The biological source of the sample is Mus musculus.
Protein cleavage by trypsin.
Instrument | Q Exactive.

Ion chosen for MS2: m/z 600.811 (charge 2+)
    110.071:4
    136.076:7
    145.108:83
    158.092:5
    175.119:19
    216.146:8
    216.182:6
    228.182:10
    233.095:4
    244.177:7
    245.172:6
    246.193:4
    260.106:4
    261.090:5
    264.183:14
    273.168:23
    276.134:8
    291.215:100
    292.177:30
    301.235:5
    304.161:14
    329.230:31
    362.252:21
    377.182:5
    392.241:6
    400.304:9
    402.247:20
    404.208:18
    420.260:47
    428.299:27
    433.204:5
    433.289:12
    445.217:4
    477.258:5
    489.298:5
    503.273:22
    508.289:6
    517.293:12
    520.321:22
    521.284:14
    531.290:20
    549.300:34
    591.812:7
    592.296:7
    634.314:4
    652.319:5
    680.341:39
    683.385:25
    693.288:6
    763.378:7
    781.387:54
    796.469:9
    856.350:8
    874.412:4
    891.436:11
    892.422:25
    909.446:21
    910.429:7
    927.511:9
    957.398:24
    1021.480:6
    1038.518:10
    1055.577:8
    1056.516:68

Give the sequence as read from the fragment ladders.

From precursor m/z 600.811 and charge 2+, the neutral mass comes to 1199.607 Da.

y ladder from the C-terminus, baseline water + proton = 19.018:
y1 291.215: +272.197 = K(+144.10)
y2 420.260: +129.045 = E
y3 549.300: +129.040 = E
y4 680.341: +131.041 = M
y5 781.387: +101.046 = T
y6 909.446: +128.059 = Q
Remainder from the last y ion to MH+: 291.17 = F with the terminal +144.10

b ladder, read from the N-terminal end, beginning with a proton (1.007):
b1 292.177: +291.170 = F with the terminal +144.10
b3 521.284: +229.107 = a gap, perhaps Q + T
b4 652.319: +131.035 = M
Between the last b ion and the whole peptide (MH+ - H2O): 530.29 = a gap (residues unknown)

matched_peptide = [+144.1021]-FQTMEEK[+144.1021]; calculated_mass = 1199.610 Da.

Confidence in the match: 99%
Peak annotations: y1 = 291.215, y2 = 420.260, y3 = 549.300, y4 = 680.341, y5 = 781.387, y6 = 909.446, b1 = 292.177, b3 = 521.284, b4 = 652.319, y2-H2O = 402.247, y3-H2O = 531.290, y5-H2O = 763.378, y6-H2O = 891.436, y6-NH3 = 892.422, b3-H2O = 503.273, b4-H2O = 634.314, a1 = 264.183, a2 = 392.241, parent-H2O 2+ = 591.812, parent-NH3 2+ = 592.296, int. TM = 233.095, int. ME = 261.090, whole tag = 145.108